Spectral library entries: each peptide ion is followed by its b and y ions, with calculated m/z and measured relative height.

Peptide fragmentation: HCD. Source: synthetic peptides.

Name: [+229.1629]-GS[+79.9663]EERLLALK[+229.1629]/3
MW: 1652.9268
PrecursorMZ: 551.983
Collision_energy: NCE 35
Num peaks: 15
287.19 50 b1
376.28 410 y1
434.69 330 b5++
454.19 40 b2
471.84 360 y6++
489.36 340 y2
491.23 130 b6++
536.36 999 y7++
547.78 150 b7++
560.40 509 y3
600.88 250 y8++
639.84 50 b9++
673.48 290 y4
712.28 50 b4
786.57 250 y5

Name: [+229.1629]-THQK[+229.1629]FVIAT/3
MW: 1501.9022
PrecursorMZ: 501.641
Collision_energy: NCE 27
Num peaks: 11
120.07 100 y1
191.10 83 y2
298.67 50 b3++
304.19 17 y3
468.28 100 b2
477.30 183 b4++
550.32 33 y5
550.83 283 b5++
600.37 999 b6++
656.91 500 b7++
692.43 233 b8++

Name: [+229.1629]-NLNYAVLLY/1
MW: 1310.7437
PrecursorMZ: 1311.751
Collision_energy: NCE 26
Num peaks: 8
344.21 50 b1
457.30 80 b2
571.34 130 b3
734.40 240 b4
805.44 460 b5
904.51 919 b6
1017.59 999 b7
1130.68 939 b8

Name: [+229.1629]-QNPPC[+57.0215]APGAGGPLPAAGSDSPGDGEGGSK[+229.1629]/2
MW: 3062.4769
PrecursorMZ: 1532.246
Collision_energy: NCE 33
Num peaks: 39
358.23 220 b1
376.28 90 y1
463.31 60 y2
472.27 659 b2
520.33 60 y3
569.32 160 b3
577.35 240 y4
706.39 30 y5
763.41 999 y6
809.38 20 y16++
826.41 180 b5
878.44 70 y7
897.45 579 b6
935.46 40 y8
994.50 20 b7
1032.52 290 y9
1051.52 50 b8
1084.03 80 y23++
1119.55 490 y10
1122.56 140 b9
1179.58 90 b10
1234.57 50 y11
1236.60 70 b11
1248.09 20 y26++
1296.61 450 y27++
1321.61 30 y12
1333.65 10 b12
1353.64 40 y28++
1378.63 100 y13
1446.74 160 b13
1449.67 80 y14
1614.83 30 b15
1617.76 150 y16
1685.86 20 b16
1827.89 10 y18
1829.92 20 b18
1884.91 10 y19
1941.94 20 y20
1944.94 30 b19

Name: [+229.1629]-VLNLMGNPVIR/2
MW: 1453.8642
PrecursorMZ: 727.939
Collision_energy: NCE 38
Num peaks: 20
175.12 709 y1
288.20 100 y2
329.24 999 b1
387.27 20 y3
442.32 370 b2
484.32 270 y4
556.37 430 b3
598.37 30 y5
655.39 170 y6
669.45 440 b4
786.43 210 y7
800.49 180 b5
857.51 180 b6
899.51 130 y8
971.55 519 b7
1013.56 290 y9
1068.61 30 b8
1126.64 519 y10
1167.68 80 b9
1280.76 70 b10